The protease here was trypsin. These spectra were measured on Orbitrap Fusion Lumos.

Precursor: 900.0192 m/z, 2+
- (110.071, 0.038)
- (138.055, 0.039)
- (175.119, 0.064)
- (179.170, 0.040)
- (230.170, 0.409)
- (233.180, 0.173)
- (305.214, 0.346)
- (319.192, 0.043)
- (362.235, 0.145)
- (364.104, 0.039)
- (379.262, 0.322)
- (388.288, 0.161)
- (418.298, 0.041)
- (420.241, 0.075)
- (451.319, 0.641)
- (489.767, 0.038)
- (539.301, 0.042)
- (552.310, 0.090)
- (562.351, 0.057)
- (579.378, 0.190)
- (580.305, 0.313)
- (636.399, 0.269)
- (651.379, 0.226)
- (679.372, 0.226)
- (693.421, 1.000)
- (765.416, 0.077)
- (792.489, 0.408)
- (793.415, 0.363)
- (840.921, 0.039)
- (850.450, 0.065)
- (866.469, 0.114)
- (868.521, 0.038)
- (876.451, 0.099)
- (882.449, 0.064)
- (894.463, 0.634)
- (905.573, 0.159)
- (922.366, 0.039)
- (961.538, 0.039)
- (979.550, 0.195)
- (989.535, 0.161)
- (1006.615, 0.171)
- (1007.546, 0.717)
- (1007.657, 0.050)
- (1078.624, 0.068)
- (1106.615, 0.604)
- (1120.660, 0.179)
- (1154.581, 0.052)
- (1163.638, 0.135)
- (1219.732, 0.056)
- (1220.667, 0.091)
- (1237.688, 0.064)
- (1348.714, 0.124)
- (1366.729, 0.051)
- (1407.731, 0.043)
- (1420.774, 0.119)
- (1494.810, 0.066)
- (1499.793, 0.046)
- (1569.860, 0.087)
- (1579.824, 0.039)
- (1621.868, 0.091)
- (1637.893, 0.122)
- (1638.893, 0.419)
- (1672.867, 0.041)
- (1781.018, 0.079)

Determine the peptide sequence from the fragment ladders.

The precursor ion at m/z 900.0192 carries charge 2+, so its neutral mass is 1798.024 Da.

y series, C-terminal end first, starting from the mass of water plus a proton (19.018):
y1 451.319: +432.301 = K(+304.21)
y2 579.378: +128.059 = Q
y3 636.399: +57.021 = G
y4 693.421: +57.022 = G
y5 792.489: +99.068 = V
y6 905.573: +113.084 = L/I
y7 1006.615: +101.042 = T
y8 1120.660: +114.045 = N
y9 1219.732: +99.072 = V
From the last y ion to the whole peptide (MH+): 579.30 = possibly M(+15.99) + Q, after taking off the terminal +304.21 (order not shown)

b series from the N-terminal end, starting value H+ (1.007):
b1 362.235: +361.228 = G with the terminal +304.21
b ion 580.305: +218.070 = possibly A + M(+15.99), or M + S (order not shown)
b ion 679.372: +99.067 = V
b ion 793.415: +114.043 = N
b ion 894.463: +101.048 = T
b ion 1007.546: +113.083 = L/I
b ion 1106.615: +99.069 = V
b ion 1163.638: +57.023 = G
b ion 1220.667: +57.029 = G
b ion 1348.714: +128.047 = Q
Step from the final b ion to the whole peptide (MH+ - H2O): 432.31 = K(+304.21)

That gives [+304.2071]-G<gap 218.070>VNTLVGGQK[+304.2071]; these steps do not settle the rest. I and L are not distinguished.

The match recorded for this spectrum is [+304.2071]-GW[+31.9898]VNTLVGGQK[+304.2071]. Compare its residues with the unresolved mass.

W[+31.9898] accounts for the 218.070 gap (calc. 218.069).
The peptide's calculated mass is 1798.023 Da.

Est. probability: 90%
Fragment annotation: {"intact tag": 305.214, "b1": 362.235, "y1": 451.319, "a2": 552.310, "y2-NH3": 562.351, "y2": 579.378, "b2": 580.305, "y3": 636.399, "a3": 651.379, "b3": 679.372, "y4": 693.421, "a4": 765.416, "y5": 792.489, "b4": 793.415, "a5": 866.469, "b5-H2O": 876.451, "b5": 894.463, "y6": 905.573, "a6": 979.550, "b6-H2O": 989.535, "y7": 1006.615, "b6": 1007.546, "a7": 1078.624, "b7": 1106.615, "y8": 1120.660, "b8": 1163.638, "y9": 1219.732, "b9": 1220.667, "b10": 1348.714, "y10-NH3": 1420.774}